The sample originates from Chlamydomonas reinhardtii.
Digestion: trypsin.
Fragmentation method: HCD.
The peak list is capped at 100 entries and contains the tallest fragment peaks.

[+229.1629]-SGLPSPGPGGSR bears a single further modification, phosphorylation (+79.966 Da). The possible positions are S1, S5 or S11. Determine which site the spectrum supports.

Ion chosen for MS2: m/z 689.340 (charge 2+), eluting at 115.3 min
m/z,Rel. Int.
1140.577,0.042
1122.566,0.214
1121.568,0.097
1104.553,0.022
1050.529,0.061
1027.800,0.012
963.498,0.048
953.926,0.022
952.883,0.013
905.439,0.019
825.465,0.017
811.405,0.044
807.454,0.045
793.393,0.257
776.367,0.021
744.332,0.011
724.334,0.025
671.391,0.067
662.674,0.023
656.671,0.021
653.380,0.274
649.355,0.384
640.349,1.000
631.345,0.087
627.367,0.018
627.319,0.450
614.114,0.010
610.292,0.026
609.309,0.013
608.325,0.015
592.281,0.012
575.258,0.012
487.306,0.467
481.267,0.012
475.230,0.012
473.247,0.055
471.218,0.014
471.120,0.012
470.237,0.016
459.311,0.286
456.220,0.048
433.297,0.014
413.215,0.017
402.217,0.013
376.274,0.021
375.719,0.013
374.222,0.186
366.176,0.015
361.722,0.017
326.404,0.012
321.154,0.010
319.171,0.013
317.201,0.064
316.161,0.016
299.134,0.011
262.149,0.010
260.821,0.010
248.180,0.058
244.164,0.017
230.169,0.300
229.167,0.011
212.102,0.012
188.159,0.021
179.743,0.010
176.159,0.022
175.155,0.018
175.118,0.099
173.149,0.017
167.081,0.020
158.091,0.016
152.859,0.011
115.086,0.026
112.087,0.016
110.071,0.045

site: S5 | peptide: [+229.1629]-SGLPS[+79.9663]PGPGGSR. The ions b1 at 317.201, b2 at 374.222 and b3 at 487.306 fit S5 and not S1. What is seen for y3 at 319.171, y5 at 473.247 and y7 at 627.319 fits S5 and does not fit S11.

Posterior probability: 0.99
Identified fragments: y1 (175.118); y2 (262.149); y3 (319.171); y5 (473.247); y7 (627.319); b1 (317.201); b2 (374.222); b3 (487.306); y1-NH3 (158.091); y5-NH3 (456.220); y7-H2O (609.309); y7-NH3 (610.292); y9-H3PO4 (793.393); y11-H3PO4 (963.498); b5-H3PO4 (653.380); b7-H3PO4 (807.454); a3 (459.311); precursor-H3PO4²⁺ (640.349); internal GPG (212.102); internal PGGS (299.134); internal PGPGG (366.176); immonium R-NH3 (112.087); intact tag (230.169)